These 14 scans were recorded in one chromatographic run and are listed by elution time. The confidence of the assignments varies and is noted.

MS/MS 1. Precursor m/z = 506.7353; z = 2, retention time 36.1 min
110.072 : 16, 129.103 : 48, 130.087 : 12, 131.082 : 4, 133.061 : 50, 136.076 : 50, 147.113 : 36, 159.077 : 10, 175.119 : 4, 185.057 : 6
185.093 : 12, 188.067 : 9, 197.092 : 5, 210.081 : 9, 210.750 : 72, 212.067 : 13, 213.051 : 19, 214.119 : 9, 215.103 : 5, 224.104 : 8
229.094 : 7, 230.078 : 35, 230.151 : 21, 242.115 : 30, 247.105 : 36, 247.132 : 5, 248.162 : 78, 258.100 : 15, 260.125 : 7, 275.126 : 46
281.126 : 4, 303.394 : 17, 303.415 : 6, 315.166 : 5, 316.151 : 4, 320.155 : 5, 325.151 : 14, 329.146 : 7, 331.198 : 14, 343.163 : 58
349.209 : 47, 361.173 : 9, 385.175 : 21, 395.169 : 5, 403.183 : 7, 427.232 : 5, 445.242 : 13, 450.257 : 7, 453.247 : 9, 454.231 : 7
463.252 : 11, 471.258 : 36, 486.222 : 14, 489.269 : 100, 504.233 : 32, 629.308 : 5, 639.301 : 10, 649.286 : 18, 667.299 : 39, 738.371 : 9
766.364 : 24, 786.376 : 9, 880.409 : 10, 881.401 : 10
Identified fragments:
133.061 → y1 +N
247.105 → y2 +N
275.126 → b2 +HH
403.183 → b3 +Q
504.233 → b4 +T
667.299 → b5 +Y
766.364 → b6 +V
880.409 → b7 +N
229.094 → y2-H2O
230.078 → y2-NH3
329.146 → y3-NH3
385.175 → b3-H2O
486.222 → b4-H2O
649.286 → b5-H2O
325.151 → b5-H2O^2
247.132 → a2
639.301 → a5
738.371 → a6
110.072 → immonium H
136.076 → immonium Y
Best hit: HHQTYVNN
Chance of being right: 0.99
Alternatives: -

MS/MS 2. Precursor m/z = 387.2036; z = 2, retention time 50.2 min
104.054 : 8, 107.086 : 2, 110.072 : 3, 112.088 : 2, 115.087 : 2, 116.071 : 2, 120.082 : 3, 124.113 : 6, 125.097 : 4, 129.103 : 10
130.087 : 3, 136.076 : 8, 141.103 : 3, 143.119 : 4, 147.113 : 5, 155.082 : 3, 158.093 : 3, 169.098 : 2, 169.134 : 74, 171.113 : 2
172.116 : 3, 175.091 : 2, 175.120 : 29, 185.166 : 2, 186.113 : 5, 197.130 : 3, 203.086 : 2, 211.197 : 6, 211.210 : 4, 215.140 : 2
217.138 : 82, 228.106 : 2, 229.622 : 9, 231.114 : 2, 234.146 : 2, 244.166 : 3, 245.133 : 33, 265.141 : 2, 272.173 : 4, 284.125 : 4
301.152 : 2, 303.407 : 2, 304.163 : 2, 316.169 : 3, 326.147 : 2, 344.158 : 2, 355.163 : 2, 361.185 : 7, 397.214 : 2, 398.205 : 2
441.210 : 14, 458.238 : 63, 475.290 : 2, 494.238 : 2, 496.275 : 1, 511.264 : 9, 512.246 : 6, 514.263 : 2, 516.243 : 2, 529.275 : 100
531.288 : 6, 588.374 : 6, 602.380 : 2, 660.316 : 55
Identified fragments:
175.120 → y1 +R
304.163 → y2 +E
361.185 → y3 +G
458.238 → y4 +P
229.622 → y4^2
529.275 → y5 +A
265.141 → y5^2
660.316 → y6 +M
245.133 → b2 +IM
316.169 → b3 +A
158.093 → y1-NH3
344.158 → y3-NH3
441.210 → y4-NH3
511.264 → y5-H2O
512.246 → y5-NH3
217.138 → a2
141.103 → int. AP-CO
155.082 → int. PG
169.098 → int. AP
175.091 → int. MA-CO
203.086 → int. MA
284.125 → int. PGE
355.163 → int. APGE
104.054 → immonium M
112.088 → immonium R-NH3
Best hit: IMAPGER
Chance of being right: 0.99
Alternatives: -

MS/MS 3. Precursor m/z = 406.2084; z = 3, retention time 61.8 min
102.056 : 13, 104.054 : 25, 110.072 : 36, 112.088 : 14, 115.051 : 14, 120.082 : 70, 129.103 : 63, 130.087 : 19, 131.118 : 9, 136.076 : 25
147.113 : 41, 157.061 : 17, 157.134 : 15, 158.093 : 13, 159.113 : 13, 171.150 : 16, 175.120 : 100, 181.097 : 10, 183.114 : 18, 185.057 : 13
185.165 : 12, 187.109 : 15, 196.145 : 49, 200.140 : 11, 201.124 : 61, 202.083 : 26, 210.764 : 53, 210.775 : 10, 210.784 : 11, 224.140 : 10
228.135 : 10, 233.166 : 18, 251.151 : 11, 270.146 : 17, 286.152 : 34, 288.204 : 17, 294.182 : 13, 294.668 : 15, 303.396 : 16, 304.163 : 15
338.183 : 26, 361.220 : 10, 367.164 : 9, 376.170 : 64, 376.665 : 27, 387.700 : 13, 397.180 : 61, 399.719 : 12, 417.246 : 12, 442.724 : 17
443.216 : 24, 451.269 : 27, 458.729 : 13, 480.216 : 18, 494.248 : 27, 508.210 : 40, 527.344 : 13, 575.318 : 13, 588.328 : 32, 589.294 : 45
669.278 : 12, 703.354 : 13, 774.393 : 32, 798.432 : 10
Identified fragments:
175.120 → y1 +R
338.183 → y2 +Y
451.269 → y3 +L
588.328 → y4 +H
294.668 → y4^2
703.354 → y5 +D
774.393 → y6 +A
387.700 → y6^2
202.083 → b2 +SN
158.093 → y1-NH3
286.152 → y4-NH3^2
442.724 → y7-H2O^2
185.057 → b2-NH3
110.072 → immonium H
112.088 → immonium R-NH3
136.076 → immonium Y
Best hit: SNLQADHLYR
Chance of being right: 0.99
Alternatives: -

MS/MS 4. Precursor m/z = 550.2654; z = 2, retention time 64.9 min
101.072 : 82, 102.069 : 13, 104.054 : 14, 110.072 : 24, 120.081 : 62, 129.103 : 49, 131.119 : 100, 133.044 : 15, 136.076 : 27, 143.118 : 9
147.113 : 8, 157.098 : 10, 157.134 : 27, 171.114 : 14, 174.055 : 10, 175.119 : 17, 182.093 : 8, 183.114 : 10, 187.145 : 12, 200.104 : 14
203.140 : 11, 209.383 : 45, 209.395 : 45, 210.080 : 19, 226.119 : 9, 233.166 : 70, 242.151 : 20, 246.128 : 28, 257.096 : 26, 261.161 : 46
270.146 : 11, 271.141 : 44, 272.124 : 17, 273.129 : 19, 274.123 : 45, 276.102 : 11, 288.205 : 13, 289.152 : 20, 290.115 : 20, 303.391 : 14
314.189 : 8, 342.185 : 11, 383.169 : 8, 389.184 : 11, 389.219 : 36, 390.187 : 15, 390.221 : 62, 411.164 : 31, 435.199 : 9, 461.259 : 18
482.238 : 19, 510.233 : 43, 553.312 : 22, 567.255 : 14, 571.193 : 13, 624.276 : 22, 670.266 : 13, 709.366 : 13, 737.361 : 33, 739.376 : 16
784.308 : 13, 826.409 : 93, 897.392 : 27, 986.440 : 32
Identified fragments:
203.140 → y2 +LA
553.312 → y6
739.376 → y8 +GE
826.409 → y9 +S
986.440 → y10 +C(cam)
274.123 → b2 +LC(cam)
897.392 → b9
242.151 → y3-H2O
383.169 → b7-H2O^2
246.128 → a2
110.072 → immonium H
133.044 → immonium C(cam)
Best hit: LC(cam)SGEHVGGLA
Chance of being right: 0.99
Alternatives: -

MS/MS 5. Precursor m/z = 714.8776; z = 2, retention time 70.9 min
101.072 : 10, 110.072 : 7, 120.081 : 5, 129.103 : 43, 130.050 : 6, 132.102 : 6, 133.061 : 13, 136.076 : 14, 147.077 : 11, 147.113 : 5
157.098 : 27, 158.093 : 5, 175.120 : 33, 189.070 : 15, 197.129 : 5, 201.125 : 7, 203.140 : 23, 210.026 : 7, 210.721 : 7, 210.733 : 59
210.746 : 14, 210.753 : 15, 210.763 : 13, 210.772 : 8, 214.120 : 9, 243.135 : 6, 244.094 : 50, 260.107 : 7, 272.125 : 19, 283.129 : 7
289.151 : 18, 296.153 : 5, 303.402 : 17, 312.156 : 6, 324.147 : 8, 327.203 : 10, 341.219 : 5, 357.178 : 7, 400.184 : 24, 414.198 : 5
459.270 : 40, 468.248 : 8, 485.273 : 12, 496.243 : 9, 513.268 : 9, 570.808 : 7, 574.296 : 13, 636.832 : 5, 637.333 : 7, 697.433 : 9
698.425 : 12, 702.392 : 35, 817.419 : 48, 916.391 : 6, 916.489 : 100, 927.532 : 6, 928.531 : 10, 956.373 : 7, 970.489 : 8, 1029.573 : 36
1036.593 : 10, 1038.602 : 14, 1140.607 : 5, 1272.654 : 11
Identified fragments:
175.120 → y1 +R
459.270 → y4 +NGI
574.296 → y5 +D
702.392 → y6 +K
817.419 → y7 +D
916.489 → y8 +V
1029.573 → y9 +I
1272.654 → y11 +DQ
636.832 → y11^2
157.098 → b2 +GV
272.125 → b3 +D
400.184 → b4 +Q
513.268 → b5 +I
970.489 → b9
158.093 → y1-NH3
1140.607 → y10-NH3
570.808 → y10-NH3^2
496.243 → b5-NH3
129.103 → a2
485.273 → a5
244.094 → int. DQ
341.219 → int. QIV
357.178 → int. DQI
101.072 → immonium Q
637.333 → y11^2 13C
Best hit: GVDQIVDKDNGIR
Chance of being right: 0.99
Alternatives: -

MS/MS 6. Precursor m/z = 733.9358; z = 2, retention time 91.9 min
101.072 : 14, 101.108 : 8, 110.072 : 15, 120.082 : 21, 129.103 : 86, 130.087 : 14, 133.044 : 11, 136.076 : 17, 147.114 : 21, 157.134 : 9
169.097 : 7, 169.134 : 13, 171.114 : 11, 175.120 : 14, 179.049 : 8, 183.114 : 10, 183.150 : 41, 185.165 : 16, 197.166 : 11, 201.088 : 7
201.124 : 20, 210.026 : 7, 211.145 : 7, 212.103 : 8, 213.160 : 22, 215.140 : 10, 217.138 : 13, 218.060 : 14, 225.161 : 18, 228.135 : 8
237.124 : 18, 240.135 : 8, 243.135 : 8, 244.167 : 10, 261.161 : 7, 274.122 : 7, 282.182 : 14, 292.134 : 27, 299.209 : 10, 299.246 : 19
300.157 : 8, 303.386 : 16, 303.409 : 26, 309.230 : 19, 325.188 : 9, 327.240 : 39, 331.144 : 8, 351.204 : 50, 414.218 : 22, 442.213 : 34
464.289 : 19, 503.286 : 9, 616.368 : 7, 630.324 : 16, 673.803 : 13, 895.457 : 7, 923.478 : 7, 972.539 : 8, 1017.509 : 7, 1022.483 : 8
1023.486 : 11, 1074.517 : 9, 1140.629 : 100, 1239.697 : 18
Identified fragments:
147.114 → y1 +K
503.286 → y5
616.368 → y6 +L
972.539 → y9 +DQL
1140.629 → y11 +PA
1239.697 → y12 +V
327.240 → b3 +KVV
129.103 → y1-H2O
130.087 → y1-NH3
299.209 → y3-H2O
211.145 → b2-NH3
309.230 → b3-H2O
101.108 → a1
299.246 → a3
300.157 → int. LGE
101.072 → immonium Q
Best hit: KVVPADQLLGEAVK
Chance of being right: 0.90
Alternatives: -

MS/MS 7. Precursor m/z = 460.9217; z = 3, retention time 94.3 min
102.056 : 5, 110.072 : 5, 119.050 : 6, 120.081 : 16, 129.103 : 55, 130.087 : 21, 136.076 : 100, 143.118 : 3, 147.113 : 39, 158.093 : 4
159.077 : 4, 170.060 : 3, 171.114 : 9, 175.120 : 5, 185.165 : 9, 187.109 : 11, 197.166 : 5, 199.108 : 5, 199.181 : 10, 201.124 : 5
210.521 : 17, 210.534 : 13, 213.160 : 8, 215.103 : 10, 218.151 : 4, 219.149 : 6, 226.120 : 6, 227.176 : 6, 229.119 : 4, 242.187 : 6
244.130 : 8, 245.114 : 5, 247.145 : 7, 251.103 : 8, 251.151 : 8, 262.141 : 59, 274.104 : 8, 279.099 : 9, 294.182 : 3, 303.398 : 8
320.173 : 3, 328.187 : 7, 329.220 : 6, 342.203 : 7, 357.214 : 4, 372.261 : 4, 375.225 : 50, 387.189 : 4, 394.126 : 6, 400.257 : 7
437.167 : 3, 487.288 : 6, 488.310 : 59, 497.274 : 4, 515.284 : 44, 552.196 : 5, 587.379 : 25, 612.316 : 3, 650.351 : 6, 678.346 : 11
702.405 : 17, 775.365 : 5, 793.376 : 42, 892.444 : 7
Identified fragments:
147.113 → y1 +K
262.141 → y2 +D
375.225 → y3 +L
488.310 → y4 +L
587.379 → y5 +V
702.405 → y6 +D
242.187 → b2 +KI
329.220 → b3 +S
400.257 → b4 +A
515.284 → b5 +D
678.346 → b6 +Y
793.376 → b7 +D
892.444 → b8 +V
129.103 → y1-H2O
130.087 → y1-NH3
244.130 → y2-H2O
245.114 → y2-NH3
357.214 → y3-H2O
497.274 → b5-H2O
775.365 → b7-H2O
372.261 → a4
487.288 → a5
650.351 → a6
159.077 → int. SA
185.165 → int. VL-CO
187.109 → int. DV-CO
199.181 → int. LL-CO
201.124 → int. IS
213.160 → int. VL
215.103 → int. DV
227.176 → int. LL
229.119 → int. LD
251.103 → int. DY-CO
274.104 → int. SAD
279.099 → int. DY
328.187 → int. DVL
342.203 → int. LLD
387.189 → int. ISAD
394.126 → int. DYD
437.167 → int. SADY
136.076 → immonium Y
Best hit: KISADYDVLLDK selected as M+1
Chance of being right: 0.99
Alternatives: -

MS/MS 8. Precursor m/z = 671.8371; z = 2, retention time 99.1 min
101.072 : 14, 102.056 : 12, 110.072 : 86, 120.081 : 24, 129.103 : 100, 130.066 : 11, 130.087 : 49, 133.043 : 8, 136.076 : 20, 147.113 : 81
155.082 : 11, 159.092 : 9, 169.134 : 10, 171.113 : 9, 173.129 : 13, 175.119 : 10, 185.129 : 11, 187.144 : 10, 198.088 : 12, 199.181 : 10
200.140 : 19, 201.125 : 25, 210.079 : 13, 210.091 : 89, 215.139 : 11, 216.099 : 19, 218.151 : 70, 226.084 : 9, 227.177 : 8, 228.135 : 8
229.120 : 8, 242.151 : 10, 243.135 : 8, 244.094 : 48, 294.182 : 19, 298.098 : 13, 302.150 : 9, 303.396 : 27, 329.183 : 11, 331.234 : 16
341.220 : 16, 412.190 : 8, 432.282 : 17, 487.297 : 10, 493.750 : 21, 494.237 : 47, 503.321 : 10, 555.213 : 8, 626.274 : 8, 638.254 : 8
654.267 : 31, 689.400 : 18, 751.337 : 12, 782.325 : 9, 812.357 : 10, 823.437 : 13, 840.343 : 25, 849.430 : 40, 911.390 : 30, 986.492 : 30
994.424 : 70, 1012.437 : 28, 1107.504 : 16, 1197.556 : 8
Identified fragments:
147.113 → y1 +K
218.151 → y2 +A
331.234 → y3 +I
432.282 → y4 +T
503.321 → y5 +A
689.400 → y6 +W
849.430 → y7 +C(cam)
986.492 → y8 +H
493.750 → y8^2
244.094 → b2 +(fo)-NT
494.237 → b4 +LH
654.267 → b5 +C(cam)
840.343 → b6 +W
911.390 → b7 +A
1012.437 → b8 +T
129.103 → y1-H2O
130.087 → y1-NH3
200.140 → y2-H2O
201.125 → y2-NH3
226.084 → b2-H2O
994.424 → b8-H2O
1107.504 → b9-H2O
216.099 → a2
329.183 → a3
626.274 → a5
812.357 → a6
185.129 → int. IA
187.144 → int. TL-CO
215.139 → int. TL
298.098 → int. HC(cam)
555.213 → int. HC(cam)WA
110.072 → immonium H
133.043 → immonium C(cam)
159.092 → immonium W
Best hit: (fo)-NTLHC(cam)WATIAK
Chance of being right: 0.90
Alternatives: -

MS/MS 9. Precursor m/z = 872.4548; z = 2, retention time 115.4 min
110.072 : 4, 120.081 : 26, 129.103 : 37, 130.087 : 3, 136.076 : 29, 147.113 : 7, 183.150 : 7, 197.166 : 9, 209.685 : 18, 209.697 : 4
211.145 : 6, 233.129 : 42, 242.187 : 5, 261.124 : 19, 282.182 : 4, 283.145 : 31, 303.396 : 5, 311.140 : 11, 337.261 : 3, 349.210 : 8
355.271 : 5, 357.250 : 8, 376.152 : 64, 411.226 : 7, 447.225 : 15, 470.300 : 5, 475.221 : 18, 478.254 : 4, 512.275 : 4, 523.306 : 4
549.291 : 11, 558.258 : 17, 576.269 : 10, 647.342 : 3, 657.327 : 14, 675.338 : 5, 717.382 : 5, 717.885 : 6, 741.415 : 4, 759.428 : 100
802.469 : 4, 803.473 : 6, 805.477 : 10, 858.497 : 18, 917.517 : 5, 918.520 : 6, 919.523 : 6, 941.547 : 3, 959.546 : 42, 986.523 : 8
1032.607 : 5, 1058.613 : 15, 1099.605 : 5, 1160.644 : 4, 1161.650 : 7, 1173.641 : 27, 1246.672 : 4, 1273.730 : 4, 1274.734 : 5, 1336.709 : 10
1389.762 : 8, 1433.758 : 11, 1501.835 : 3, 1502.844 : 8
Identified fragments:
147.113 → y1 +K
349.210 → y3 +TT
478.254 → y4 +E
549.291 → y5 +A
759.428 → y7 +PI
858.497 → y8 +V
959.546 → y9 +T
1058.613 → y10 +V
1173.641 → y11 +D
1336.709 → y12 +Y
1433.758 → y13 +P
717.382 → y13^2
311.140 → b2 +FY
129.103 → y1-H2O
130.087 → y1-NH3
741.415 → y7-H2O
283.145 → a2
183.150 → int. PI-CO
211.145 → int. PI
233.129 → int. YP-CO
261.124 → int. YP
282.182 → int. PIA
376.152 → int. PYD
411.226 → int. PIAE
475.221 → int. PYDV
512.275 → int. PIAET
576.269 → int. PYDVT
675.338 → int. PYDVTV
120.081 → immonium F
136.076 → immonium Y
717.885 → y13^2 13C
Best hit: FYPYDVTVPIAETTK
Chance of being right: 0.90
Alternatives: -

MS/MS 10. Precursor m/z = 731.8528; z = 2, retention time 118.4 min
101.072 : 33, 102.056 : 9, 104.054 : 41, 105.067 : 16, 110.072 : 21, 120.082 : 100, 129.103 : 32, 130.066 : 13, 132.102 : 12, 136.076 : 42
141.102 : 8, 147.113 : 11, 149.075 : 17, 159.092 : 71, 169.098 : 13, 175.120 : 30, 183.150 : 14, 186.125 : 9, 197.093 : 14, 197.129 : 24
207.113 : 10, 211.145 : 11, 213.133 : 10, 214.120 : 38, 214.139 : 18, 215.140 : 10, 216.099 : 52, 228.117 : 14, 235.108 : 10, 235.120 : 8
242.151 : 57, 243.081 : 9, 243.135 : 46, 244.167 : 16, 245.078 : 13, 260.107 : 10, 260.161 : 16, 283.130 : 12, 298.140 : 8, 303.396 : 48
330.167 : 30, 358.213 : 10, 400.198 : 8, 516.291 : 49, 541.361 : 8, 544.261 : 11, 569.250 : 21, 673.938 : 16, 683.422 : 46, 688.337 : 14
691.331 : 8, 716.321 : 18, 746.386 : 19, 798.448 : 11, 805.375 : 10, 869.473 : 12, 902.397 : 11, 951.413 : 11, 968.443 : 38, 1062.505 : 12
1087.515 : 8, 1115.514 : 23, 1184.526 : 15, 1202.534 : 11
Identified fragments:
132.102 → y1 +I
260.161 → y2 +Q
1062.505 → y9
214.120 → b2 +VN
400.198 → b3 +W
691.331 → b6 +PHG
805.375 → b7 +N
968.443 → b8 +Y
1115.514 → b9 +F
1202.534 → b10 +S
242.151 → y2-H2O
243.135 → y2-NH3
330.167 → y3-NH3
197.093 → b2-NH3
951.413 → b8-NH3
1184.526 → b10-H2O
186.125 → a2
1087.515 → a9
569.250 → int. PHGNY
716.321 → int. PHGNYF
101.072 → immonium Q
110.072 → immonium H
120.082 → immonium F
136.076 → immonium Y
159.092 → immonium W
Best hit: VNWPHGNYFSQI selected as M+1
Chance of being right: 0.99
Alternatives: -

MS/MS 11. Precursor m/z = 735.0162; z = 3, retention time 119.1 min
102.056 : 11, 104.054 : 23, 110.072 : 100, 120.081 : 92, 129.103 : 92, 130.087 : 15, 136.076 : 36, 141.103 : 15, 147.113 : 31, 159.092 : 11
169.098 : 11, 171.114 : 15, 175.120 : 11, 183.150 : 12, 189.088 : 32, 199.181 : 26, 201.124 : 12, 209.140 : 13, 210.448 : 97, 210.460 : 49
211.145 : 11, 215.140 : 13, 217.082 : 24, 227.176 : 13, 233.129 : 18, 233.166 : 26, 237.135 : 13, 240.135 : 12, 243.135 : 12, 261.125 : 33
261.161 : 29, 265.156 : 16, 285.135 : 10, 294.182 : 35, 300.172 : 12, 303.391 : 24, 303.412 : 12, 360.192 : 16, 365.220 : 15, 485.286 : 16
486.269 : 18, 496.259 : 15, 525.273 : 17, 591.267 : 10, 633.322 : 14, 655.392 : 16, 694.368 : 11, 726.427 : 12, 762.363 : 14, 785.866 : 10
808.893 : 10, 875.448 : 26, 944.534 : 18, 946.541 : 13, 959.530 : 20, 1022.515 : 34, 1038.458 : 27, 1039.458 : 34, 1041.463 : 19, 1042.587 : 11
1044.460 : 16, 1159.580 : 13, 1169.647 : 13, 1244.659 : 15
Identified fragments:
147.113 → y1 +K
294.182 → y2 +F
365.220 → y3 +A
496.259 → y4 +M
633.322 → y5 +H
762.363 → y6 +E
875.448 → y7 +L
1022.515 → y8 +F
1159.580 → y9 +H
217.082 → b2 +SE
1044.460 → b10
591.267 → b11^2 +H
785.866 → b14^2 +FLE
129.103 → y1-H2O
130.087 → y1-NH3
189.088 → a2
102.056 → immonium E
104.054 → immonium M
110.072 → immonium H
120.081 → immonium F
Best hit: SENEKNN(deam)GVAHFLEHMAFK
Chance of being right: 0.65
Alternatives: SENEKN(deam)NGVAHFLEHMAFK, probability 0.20; SEN(deam)EKNNGVAHFLEHMAFK, probability 0.10

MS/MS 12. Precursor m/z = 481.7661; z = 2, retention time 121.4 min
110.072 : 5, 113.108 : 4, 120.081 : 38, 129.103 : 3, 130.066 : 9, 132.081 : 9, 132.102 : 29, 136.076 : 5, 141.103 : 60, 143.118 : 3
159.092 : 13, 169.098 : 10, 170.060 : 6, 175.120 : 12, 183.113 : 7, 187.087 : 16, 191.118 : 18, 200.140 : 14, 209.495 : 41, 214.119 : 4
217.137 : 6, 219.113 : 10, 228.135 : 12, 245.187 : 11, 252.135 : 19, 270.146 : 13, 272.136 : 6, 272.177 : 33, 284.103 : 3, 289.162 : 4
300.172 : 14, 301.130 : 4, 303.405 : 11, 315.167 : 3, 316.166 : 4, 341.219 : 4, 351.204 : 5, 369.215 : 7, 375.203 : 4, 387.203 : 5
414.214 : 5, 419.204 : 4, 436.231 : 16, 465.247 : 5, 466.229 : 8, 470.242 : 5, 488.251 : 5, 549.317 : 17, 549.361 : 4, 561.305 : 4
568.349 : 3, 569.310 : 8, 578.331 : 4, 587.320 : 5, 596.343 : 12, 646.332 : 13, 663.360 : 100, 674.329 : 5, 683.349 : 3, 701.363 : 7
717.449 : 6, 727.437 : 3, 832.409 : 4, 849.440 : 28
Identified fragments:
175.120 → y1 +R
289.162 → y2 +N
436.231 → y3 +F
549.317 → y4 +L
663.360 → y5 +N
849.440 → y6 +W
300.172 → b2 +LW
414.214 → b3 +N
272.136 → y2-NH3
419.204 → y3-NH3
646.332 → y5-NH3
832.409 → y6-NH3
272.177 → a2
200.140 → int. NL-CO
228.135 → int. NL
301.130 → int. WN
375.203 → int. NLF
120.081 → immonium F
159.092 → immonium W
Best hit: LWNLFNR
Chance of being right: 0.99
Alternatives: -

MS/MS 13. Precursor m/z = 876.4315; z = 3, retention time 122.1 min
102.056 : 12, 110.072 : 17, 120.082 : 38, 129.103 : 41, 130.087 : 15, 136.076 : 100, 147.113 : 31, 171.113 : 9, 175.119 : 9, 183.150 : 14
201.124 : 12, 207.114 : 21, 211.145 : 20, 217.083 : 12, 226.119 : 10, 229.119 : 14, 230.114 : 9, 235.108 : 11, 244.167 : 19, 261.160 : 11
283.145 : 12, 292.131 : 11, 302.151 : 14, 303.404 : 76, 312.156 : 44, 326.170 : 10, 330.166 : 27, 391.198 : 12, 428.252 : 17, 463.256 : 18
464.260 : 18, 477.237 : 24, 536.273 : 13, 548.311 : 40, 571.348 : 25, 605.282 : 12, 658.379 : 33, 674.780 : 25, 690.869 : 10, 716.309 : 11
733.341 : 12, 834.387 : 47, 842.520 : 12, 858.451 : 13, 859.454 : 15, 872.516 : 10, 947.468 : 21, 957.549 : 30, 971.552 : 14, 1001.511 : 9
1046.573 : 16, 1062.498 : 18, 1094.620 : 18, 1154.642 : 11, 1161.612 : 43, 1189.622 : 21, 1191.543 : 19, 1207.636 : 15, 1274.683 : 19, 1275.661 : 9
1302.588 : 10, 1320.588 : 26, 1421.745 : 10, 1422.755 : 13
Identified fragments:
147.113 → y1 +K
605.282 → y5
733.341 → y6 +Q
834.387 → y7 +T
947.468 → y8 +I
1062.498 → y9 +D
1191.543 → y10 +E
1320.588 → y11 +E
235.108 → b2 +SF
292.131 → b3 +G
391.198 → b4 +V
842.520 → b8
957.549 → b9 +D
1207.636 → b11 +YS
129.103 → y1-H2O
130.087 → y1-NH3
330.166 → y3-NH3
716.309 → y6-NH3
1302.588 → y11-H2O
1189.622 → b11-H2O
207.114 → a2
102.056 → immonium E
120.082 → immonium F
136.076 → immonium Y
Best hit: SFGVKPILDYSVEEDITQEEAEK selected as M+1
Chance of being right: 0.99
Alternatives: -

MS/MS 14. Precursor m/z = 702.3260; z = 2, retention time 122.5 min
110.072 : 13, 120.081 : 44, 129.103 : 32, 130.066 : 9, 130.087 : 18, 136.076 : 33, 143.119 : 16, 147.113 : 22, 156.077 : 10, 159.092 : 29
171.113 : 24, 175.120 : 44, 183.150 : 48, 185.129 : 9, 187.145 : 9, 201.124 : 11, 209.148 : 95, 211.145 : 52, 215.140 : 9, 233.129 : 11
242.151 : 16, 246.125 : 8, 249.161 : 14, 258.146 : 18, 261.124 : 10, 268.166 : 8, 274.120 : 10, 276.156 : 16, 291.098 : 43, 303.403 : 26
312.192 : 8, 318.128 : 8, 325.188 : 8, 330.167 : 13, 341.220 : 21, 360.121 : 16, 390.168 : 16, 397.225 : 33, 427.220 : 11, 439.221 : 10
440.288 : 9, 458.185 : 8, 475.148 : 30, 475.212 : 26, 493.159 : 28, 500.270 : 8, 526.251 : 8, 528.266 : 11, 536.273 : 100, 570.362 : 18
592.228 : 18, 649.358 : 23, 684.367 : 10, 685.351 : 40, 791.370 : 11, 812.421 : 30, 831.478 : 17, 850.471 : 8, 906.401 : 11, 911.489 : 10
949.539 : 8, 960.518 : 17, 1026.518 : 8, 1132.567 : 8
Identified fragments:
147.113 → y1 +K
276.156 → y2 +E
439.221 → y3 +Y
536.273 → y4 +P
649.358 → y5 +L
812.421 → y6 +Y
911.489 → y7 +V
1026.518 → y8 +D
291.098 → b2 +(fo)-FD
493.159 → b4 +SD
592.228 → b5 +V
129.103 → y1-H2O
130.087 → y1-NH3
258.146 → y2-H2O
360.121 → b3-H2O
475.148 → b4-H2O
390.168 → int. PYE
120.081 → immonium F
136.076 → immonium Y
Best hit: (fo)-FDSDVYLPYEK
Chance of being right: 0.90
Alternatives: -

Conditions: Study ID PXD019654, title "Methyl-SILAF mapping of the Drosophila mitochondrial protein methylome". In terms of species, the sample is from Drosophila melanogaster. The study maps mitochondrial protein methylation in Drosophila larvae using stable isotope labelling of amino acids in flies (methyl-SILAF) on holidic food. These runs appear to test whether folate species contribute methyl groups to proteins: larvae were fed heavy-labelled serine and total lysates were compared with a background run. Digestion protease: trypsin. The fragmentation method was HCD.